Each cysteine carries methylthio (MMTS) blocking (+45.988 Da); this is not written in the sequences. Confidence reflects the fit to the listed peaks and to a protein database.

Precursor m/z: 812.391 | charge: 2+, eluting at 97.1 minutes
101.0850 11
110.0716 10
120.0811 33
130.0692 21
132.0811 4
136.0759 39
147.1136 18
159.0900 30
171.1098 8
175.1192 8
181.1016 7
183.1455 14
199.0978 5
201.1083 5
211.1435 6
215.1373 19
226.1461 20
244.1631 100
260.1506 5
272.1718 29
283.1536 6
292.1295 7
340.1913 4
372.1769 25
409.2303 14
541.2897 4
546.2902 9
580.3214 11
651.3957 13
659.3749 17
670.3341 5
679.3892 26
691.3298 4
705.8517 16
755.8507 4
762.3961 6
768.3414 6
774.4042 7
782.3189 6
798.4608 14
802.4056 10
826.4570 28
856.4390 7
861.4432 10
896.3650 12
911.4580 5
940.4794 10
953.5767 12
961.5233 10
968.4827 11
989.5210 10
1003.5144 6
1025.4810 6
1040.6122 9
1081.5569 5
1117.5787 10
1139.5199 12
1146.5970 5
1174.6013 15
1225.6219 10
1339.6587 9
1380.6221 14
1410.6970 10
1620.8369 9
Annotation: 147.11 y1 +K; 244.16 y2 +P; 768.34 y6; 1025.48 y8 +KE; 1139.52 y9 +N; 691.33 y11++ +EI; 755.85 y12++ +E; 372.18 b3 +LEE; 856.44 b7; 1003.51 b8 +F; 1380.62 b11 +LCD; 215.14 a2; 120.08 Imm-F
Leading candidate: LEEINKEFLCDPK
Confidence: 99%
Elemental formula: C71H114N16O23S2 | Theoretical neutral mass: 1622.7684 Da | Intensity explained: 30% | Bond coverage: 9 of 12 | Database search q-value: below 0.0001 | Observed mass: 1622.767 Da | Order not fixed by the main ion series: K6-E7, L9-D11

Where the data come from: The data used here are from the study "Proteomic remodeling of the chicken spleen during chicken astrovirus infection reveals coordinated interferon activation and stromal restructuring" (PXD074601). Sample origin: Gallus gallus. The sample: strain: specific-pathogen-free White Leghorn; material: spleen; time: 4 days post-infection. Digested with trypsin. The spectra were recorded on Q Exactive.